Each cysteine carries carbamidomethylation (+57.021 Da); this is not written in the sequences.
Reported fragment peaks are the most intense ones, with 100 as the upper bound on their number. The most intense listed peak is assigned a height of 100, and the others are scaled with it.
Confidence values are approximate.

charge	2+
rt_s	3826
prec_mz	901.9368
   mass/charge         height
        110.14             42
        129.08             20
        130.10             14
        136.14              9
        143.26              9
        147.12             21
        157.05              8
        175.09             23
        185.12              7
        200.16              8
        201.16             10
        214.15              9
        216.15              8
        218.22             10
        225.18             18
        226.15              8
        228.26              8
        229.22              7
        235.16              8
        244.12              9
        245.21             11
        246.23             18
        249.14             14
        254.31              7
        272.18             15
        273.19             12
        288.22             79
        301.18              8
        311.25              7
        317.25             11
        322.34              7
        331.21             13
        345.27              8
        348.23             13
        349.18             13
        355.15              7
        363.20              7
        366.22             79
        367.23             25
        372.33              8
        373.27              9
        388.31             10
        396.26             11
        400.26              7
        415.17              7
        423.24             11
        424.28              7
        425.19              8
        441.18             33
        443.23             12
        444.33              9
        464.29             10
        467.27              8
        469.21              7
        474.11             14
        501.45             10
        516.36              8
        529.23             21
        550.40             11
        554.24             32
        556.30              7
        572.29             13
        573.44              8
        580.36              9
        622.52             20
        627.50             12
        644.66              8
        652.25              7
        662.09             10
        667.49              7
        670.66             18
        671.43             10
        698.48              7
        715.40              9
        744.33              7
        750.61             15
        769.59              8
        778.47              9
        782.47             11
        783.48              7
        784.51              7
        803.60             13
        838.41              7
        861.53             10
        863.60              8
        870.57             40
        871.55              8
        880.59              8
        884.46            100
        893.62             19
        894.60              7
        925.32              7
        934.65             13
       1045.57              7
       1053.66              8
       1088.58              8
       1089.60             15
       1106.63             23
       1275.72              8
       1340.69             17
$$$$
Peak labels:
m/z 147.12: y1 +K
m/z 246.23: y2 +V
m/z 317.25: y3 +A
m/z 388.31: y4 +A
m/z 516.36: y5 +Q
m/z 1088.58: y10
m/z 366.22: b3 +DLH
m/z 529.23: b4 +Y
m/z 715.40: b5 +W
m/z 129.08: y1-18
m/z 228.26: y2-18
m/z 348.23: b3-18
m/z 784.51: b6-18
m/z 201.16: a2
m/z 501.45: y9^2 or a4
m/z 110.14: imm H
m/z 136.14: imm Y
m/z 367.23: b3 13C
Best match: DLHYWSLENEQAAVK
Estimated confidence: near certain
PTMs: none
Elemental formula: C81H119N21O26
Monoisotopic mass: 1801.8635 Da
Precursor error: -2.5 ppm
Bonds covered: 8 of 14
Precursor neutral mass: 1801.859 Da
Residues whose order the peaks leave open: D1-H3, S6-E10

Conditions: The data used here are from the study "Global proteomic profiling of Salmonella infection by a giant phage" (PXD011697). Experimental condition: organism: Salmonella enterica serovar Typhimurium; material: cells; medium: M9CA medium with glucose. Protein digestion was performed with trypsin. Instrument | Orbitrap Fusion Lumos. Low-resolution MS/MS; allow 0.5 m/z on fragment masses.